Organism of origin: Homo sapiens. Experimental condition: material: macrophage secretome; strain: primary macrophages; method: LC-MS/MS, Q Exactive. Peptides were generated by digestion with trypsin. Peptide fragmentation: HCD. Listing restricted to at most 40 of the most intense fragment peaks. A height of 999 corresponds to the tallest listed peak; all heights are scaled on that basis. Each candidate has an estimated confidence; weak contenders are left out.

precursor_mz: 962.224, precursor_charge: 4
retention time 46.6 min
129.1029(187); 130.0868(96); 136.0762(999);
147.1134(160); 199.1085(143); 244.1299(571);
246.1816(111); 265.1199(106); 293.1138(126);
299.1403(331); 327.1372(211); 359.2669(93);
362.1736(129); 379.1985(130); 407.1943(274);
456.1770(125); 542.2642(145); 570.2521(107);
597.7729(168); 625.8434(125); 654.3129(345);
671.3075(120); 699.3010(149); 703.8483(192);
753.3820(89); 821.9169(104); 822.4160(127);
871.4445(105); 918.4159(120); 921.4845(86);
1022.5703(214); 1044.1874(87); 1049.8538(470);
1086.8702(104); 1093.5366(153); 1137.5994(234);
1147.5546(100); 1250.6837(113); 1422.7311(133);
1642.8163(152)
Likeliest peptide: SGVYYEPSC[Carbamidomethyl]TQNVNHGVLVVGYGDLN[Deamidated]GKEYWLVK
Match confidence: very likely, 90%
Protein's organism: Homo sapiens
Order not fixed by the main ion series: S1-V3, P7-V19, G21-Y22, G23-D24, G27-W31
Annotation:
- 147.1134: y1
- 246.1816: y2
- 359.2669: y3
- 1022.5703: y8
- 1137.5994: y9
- 1250.6837: y10
- 625.8434: y10^2
- 1422.7311: y12
- 1642.8163: y14
- 821.9169: y14^2
- 871.4445: y15^2
- 1049.8538: y28^3
- 244.1299: b3
- 407.1943: b4
- 570.2521: b5
- 699.3010: b6
- 129.1029: y1-H2O
- 130.0868: y1-NH3
- 379.1985: a4
- 542.2642: a5
- 671.3075: a6
- 265.1199: int YE-CO
- 293.1138: int YE
- 299.1403: int YY-CO
- 327.1372: int YY
- 456.1770: int YYE
- 136.0762: imm(Y)
- 822.4160: y14^2 iso1